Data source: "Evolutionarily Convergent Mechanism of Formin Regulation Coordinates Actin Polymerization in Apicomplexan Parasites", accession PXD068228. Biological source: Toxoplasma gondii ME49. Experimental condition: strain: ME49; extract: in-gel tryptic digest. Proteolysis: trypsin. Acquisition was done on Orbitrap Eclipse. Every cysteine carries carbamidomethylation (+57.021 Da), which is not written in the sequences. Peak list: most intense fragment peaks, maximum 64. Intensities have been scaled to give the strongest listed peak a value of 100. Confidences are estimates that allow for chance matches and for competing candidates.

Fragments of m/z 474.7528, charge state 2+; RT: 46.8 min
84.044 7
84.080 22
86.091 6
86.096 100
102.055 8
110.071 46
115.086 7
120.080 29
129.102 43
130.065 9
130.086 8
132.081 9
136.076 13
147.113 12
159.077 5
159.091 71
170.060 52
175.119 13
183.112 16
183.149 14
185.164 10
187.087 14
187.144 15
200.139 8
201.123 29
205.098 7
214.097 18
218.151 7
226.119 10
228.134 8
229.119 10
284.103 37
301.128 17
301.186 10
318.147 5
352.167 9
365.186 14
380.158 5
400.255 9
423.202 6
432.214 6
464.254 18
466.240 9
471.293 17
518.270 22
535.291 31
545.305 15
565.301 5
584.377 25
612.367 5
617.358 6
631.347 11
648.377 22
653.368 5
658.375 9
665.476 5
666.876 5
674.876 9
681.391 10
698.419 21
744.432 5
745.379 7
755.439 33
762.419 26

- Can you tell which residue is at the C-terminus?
  Lysine [K].

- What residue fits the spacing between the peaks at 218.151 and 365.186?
  The match is methionine (M) with oxidation: gap 147.035, residue mass 147.035.

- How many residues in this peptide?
  The peptide has 8 residues.

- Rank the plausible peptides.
  WNLAVM(+15.99)AK
How sure: near certain, 99%

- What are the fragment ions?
  86.096 -> immonium L/I, 159.091 -> immonium W, 129.102 -> y1-H2O, 284.103 -> b2-NH3, 535.291 -> y5, 201.123 -> y2-NH3, 762.419 -> y7, 584.377 -> y6-CH4SO, 84.080 -> immonium K-NH3, 518.270 -> y5-NH3, 648.377 -> y6, 698.419 -> y7-CH4SO, 464.254 -> y4, 301.128 -> b2, 471.293 -> y5-CH4SO, 365.186 -> y3, 147.113 -> y1, 631.347 -> y6-NH3, 301.186 -> y3-CH4SO, 400.255 -> y4-CH4SO, 466.240 -> precursor-NH3^2, 130.086 -> y1-NH3, 228.134 -> internal NL, 200.139 -> y2-H2O, 218.151 -> y2, 318.147 -> internal AVM(+15.99)

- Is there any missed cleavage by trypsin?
  None present.

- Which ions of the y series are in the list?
  y1, y2, y3, y4, y5, y6 and y7.

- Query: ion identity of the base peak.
  Identity of m/z 86.096: immonium L/I - the immonium ion of leucine or isoleucine.

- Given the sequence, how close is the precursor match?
  The expected m/z is 474.7522, making the error +1.2 ppm.